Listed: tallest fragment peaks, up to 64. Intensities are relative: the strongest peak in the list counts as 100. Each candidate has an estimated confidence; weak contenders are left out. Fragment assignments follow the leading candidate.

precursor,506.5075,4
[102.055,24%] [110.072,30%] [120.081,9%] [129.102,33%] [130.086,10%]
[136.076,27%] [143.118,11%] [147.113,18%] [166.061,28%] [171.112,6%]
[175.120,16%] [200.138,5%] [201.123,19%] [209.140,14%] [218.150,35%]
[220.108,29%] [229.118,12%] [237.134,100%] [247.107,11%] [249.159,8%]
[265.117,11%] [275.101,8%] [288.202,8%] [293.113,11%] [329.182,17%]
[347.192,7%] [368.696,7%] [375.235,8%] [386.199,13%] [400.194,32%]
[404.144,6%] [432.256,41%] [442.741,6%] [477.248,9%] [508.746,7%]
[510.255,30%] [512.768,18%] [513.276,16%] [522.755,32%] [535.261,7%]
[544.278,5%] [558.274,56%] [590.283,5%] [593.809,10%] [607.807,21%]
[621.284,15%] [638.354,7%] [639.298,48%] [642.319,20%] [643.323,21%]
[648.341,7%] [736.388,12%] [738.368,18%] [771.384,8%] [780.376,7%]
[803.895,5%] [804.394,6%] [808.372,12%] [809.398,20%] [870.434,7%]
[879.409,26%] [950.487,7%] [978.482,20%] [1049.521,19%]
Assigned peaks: y1 +K at 147.113 | y2 +A at 218.150 | y3 +E at 347.192 | y4 +Y at 510.255 | y5 +E at 639.298 | y6 +V at 738.368 | y7 +A at 809.398 | b2 +VH at 237.134 | b5 +PNS at 535.261 | b7 +VH at 771.384 | b7²⁺ at 386.199 | b8²⁺ +I at 442.741 | b9²⁺ +C[+57.0215] at 522.755 | b10²⁺ +A at 558.274 | b11²⁺ +V at 607.807 | b12²⁺ +A at 643.323 | y1-H2O at 129.102 | y1-NH3 at 130.086 | y2-H2O at 200.138 | y2-NH3 at 201.123 | y3-H2O at 329.182 | y5-H2O at 621.284 | a2 at 209.140 | int(AV-CO) at 143.118 | int(AV) at 171.112 | int(VE) at 229.118 | int(EY-CO) at 265.117 | int(EY-H2O) at 275.101 | int(EY) at 293.113 | int(PNSVHI) at 648.341 | imm. E at 102.055 | imm. H at 110.072 | imm. Y at 136.076
Possible peptides:
  VHPNSVHIC[+57.0215]AVAVEYEAK (very strong)
Modifications: carbamidomethylation on C9
Calculated mass: 2021.9993 Da
Precursor error: +0.8 ppm
Intensity explained: 62%
Bonds covered: 13 of 17
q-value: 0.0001
From protein: NADPH--cytochrome P450 reductase (Por, P37040)
Species: Mus musculus

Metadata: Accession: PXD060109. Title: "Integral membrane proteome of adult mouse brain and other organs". The sample was taken from Mus musculus. The sample: genotype: wild type; material: bladder; extract: integral membrane fraction (carbonate-extracted); time: adult. The digestion used trypsin.